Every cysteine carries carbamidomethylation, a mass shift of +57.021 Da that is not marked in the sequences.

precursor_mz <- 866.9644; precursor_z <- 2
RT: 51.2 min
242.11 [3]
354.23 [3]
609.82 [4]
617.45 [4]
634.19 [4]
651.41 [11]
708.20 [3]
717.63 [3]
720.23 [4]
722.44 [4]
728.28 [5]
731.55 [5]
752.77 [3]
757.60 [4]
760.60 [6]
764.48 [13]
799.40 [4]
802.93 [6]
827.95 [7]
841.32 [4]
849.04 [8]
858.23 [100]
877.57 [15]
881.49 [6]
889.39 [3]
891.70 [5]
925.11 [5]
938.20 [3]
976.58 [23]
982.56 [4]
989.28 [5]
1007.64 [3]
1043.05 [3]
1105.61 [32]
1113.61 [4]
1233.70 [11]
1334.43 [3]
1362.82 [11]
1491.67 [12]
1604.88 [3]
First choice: QLEEKEVLINQFSR (firm, 99%)
Mods: none; Theoretical neutral mass: 1731.9155 Da; Precursor mass error: -0.8 ppm; Intensity explained: 70%; Bonds covered: 9 of 13; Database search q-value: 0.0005; From protein: Myosin-15 isoform X1 (MYH15, A0ABM5FX89); Position in protein: 1290-1303; Organism: Pogona vitticeps; Observed mass: 1731.914 Da; Order not shown by the fragments: N10-R14
Interpreted peaks: 651.41 (y5), 764.48 (y6), 877.57 (y7), 976.58 (y8), 1105.61 (y9), 1233.70 (y10), 617.45 (y10 2+), 1362.82 (y11), 1491.67 (y12), 1604.88 (y13), 802.93 (y13 2+), 242.11 (b2), 757.60 (b6), 354.23 (b3-NH3), 858.23 (p-H2O 2+)

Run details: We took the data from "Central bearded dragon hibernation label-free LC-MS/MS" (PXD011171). This one is from Pogona vitticeps. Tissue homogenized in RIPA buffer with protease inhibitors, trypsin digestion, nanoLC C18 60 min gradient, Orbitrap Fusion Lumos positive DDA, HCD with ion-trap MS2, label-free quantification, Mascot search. Peptides were generated by digestion with trypsin. The mass spectrometer used for acquisition was Orbitrap Fusion Lumos. Fragments were measured at unit resolution, so match them within 0.5 m/z.